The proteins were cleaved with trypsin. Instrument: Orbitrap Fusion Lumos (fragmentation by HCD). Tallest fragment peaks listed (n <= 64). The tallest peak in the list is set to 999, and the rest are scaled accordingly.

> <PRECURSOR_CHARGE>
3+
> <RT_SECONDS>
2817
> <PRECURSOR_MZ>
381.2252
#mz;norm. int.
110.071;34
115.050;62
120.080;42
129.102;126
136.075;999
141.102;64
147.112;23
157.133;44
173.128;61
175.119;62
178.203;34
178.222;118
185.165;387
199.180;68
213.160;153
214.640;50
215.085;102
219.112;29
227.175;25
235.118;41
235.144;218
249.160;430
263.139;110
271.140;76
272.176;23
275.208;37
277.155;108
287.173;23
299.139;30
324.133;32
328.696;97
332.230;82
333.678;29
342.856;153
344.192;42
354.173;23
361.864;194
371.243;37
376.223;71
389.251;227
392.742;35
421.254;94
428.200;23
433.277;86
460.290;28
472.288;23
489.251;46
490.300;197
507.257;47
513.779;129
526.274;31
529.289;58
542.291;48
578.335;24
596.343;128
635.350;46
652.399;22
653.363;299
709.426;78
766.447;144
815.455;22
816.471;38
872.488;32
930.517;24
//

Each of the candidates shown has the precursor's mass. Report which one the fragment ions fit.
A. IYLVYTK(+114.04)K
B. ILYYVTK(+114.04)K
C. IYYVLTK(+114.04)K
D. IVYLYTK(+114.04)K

(D)
Matching the b and y ions to the spectrum gives 5 for A, 4 for B, 4 for C and 7 for D.

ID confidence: 99%
Peak annotations:
147.11	y1
389.25	y2
490.30	y3
653.36	y4
766.45	y5
213.16	b2
376.22	b3
129.10	y1-H2O
371.24	y2-H2O
472.29	y3-H2O
635.35	y4-H2O
185.17	a2
235.14	internal-VY-CO
249.16	internal-YL-CO
263.14	internal-VY
277.16	internal-YL
344.19	internal-TK(+114.04)
507.26	internal-YTK(+114.04)
136.08	immonium Y